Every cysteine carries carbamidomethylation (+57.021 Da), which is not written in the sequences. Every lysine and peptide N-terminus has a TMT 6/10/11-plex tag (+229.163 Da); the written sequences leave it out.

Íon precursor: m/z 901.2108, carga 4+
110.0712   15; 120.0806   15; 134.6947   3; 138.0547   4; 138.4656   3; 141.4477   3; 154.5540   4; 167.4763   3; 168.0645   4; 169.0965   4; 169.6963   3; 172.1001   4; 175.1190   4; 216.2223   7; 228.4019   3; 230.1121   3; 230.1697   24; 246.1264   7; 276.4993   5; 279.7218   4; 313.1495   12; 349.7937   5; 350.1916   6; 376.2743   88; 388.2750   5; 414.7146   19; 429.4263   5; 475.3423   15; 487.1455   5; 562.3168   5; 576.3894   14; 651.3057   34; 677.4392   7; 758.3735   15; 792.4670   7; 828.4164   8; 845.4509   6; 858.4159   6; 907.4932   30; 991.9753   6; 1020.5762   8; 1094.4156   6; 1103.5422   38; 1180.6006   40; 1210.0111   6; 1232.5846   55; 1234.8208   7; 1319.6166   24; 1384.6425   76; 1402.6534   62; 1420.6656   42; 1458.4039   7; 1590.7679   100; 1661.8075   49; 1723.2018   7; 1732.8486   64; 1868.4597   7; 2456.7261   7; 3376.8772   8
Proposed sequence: GQFHEFQESTIGAAFLTQTVCLDDTTVK, probability 99%
Modifications: only the fixed ones
Molecular formula: C154[13C]8H251N37[15N]2O51S
Calculated monoisotopic mass: 3600.8176 Da
Error: -1.0 ppm
Cleavages seen: 18 of 27
Fragment matches: y1 376.2743 | y2 475.3423 | y3 576.3894 | y4 677.4392 | y5 792.4670 | y6 907.4932 | y7 1020.5762 | y8 1180.6006 | b3 562.3168 | b4 2+ 350.1916 | b5 828.4164 | b5 2+ 414.7146 | b7 1103.5422 | b8 1232.5846 | b9 1319.6166 | b10 1420.6656 | b12 1590.7679 | b13 1661.8075 | b14 1732.8486 | b9-H2O 2+ 651.3057 | b10-H2O 1402.6534 | b11-H2O 2+ 758.3735 | b14-NH3 2+ 858.4159 | internal TQ 230.1121 | H immonium 110.0712 | F immonium 120.0806 | tag ion 230.1697

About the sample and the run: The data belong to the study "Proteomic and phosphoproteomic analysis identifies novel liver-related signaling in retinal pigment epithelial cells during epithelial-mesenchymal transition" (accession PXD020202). The sample comes from Homo sapiens. Experimental condition: strain: hiPSC-derived retinal pigment epithelium (from IMR-90 fibroblast iPSCs); material: cells. Proteins were cut into peptides with trypsin. Measurements were performed with Q Exactive as the instrument. The software merged each recognised isotope cluster into one peak at charge 1.